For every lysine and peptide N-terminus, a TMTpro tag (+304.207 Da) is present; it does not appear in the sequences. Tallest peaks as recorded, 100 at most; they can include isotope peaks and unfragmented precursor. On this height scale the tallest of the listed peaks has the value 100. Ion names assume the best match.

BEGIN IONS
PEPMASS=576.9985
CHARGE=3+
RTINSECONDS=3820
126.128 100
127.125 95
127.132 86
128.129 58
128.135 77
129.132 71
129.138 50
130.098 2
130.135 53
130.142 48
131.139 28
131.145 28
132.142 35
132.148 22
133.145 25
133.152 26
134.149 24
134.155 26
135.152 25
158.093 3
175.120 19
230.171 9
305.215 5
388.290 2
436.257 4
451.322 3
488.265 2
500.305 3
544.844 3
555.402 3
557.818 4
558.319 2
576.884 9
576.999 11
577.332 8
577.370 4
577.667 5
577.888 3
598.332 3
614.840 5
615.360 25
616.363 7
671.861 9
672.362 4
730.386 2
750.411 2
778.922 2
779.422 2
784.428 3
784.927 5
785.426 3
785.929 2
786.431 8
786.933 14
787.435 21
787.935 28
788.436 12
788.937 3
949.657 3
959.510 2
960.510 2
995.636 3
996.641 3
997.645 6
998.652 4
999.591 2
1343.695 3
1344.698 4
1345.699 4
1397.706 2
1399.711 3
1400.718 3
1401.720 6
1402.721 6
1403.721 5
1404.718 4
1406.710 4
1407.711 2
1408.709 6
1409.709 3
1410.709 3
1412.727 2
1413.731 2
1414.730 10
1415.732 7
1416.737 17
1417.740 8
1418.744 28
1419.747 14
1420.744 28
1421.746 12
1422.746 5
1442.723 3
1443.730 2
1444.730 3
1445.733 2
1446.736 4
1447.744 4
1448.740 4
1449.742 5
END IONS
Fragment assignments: 175.120 [y1], 615.360 [y5], 730.386 [y6], 436.257 [b1], 500.305 [b3^2], 557.818 [b4^2], 614.840 [b5^2], 671.861 [b6^2], 158.093 [y1-17], 598.332 [y5-17], 576.999 [precursor^3], 305.215 [tag ion], 126.128 [tag reporter], 127.125 [tag reporter], 127.132 [tag reporter], 128.129 [tag reporter], 128.135 [tag reporter], 129.132 [tag reporter], 129.138 [tag reporter], 130.135 [tag reporter], 130.142 [tag reporter], 131.139 [tag reporter], 131.145 [tag reporter], 132.142 [tag reporter], 132.148 [tag reporter], 133.145 [tag reporter], 133.152 [tag reporter], 134.149 [tag reporter], 134.155 [tag reporter], 135.152 [tag reporter], 558.319 [b4^2 isotope], 577.332 [precursor^3 isotope], 577.667 [precursor^3 2nd isotope], 616.363 [y5 isotope], 672.362 [b6^2 isotope]
Possible peptides:
1) MMKDNNLVR: 99%
Modifications: only the fixed ones
Elemental formula: C61[13C]14H131N17[15N]4O20S2
Monoisotopic mass: 1727.9672 Da
Precursor error: +3.8 ppm
Cleavages seen: 6 of 8
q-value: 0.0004
Precursor neutral mass: 1727.974 Da

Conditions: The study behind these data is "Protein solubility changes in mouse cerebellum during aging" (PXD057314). Taxonomy: Mus musculus. Conditions of this sample: run type: fraction series; material: cerebellum; fraction: 20. Digestion was done with trypsin. Peptides were fragmented with HCD and the spectra were recorded on Orbitrap Exploris 480.